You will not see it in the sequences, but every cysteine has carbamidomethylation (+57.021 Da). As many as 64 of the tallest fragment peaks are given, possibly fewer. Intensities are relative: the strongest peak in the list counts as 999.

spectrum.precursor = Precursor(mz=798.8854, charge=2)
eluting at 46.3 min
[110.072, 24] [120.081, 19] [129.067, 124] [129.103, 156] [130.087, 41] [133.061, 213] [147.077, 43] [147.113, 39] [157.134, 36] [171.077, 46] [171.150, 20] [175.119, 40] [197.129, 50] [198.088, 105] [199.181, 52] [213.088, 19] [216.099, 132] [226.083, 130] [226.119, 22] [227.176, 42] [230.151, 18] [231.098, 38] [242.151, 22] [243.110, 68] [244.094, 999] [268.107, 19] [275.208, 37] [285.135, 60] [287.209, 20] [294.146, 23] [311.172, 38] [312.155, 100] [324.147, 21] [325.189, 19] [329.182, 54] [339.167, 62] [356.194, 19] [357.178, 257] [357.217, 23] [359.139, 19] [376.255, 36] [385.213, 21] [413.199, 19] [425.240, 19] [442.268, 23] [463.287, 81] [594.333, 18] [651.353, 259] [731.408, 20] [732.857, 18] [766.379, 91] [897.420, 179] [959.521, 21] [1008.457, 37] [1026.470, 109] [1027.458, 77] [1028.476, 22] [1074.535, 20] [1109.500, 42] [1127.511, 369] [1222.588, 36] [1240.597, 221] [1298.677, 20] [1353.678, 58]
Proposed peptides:
1) N[+0.9840]QILTEMDGMSTKK 0.65
2) NQ[+0.9840]ILTEMDGMSTKK 0.35
Protein: Transitional endoplasmic reticulum ATPase (VCP, P55072); Protein positions: 602-615; Species: Homo sapiens
Identified fragments under the best match: y1 (147.113), y2 (275.208), y3 (376.255), y4 (463.287), y5 (594.333), y6 (651.353), y7 (766.379), y8 (897.420), y9 (1026.470), y10 (1127.511), y11 (1240.597), y12 (1353.678), b2 (244.094), b3 (357.178), y1-H2O (129.103), y1-NH3 (130.087), y9-H2O (1008.457), y10-H2O (1109.500), y11-H2O (1222.588), y13-NH3²⁺ (732.857), b2-H2O (226.083), b3-H2O (339.167), a2 (216.099), a3 (329.182), int(IL-CO) (199.181), int(TE-H2O) (213.088), int(IL) (227.176), int(TK) (230.151), int(TE) (231.098), int(QI) (242.151)

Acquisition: Species: Homo sapiens. Frag. method: HCD.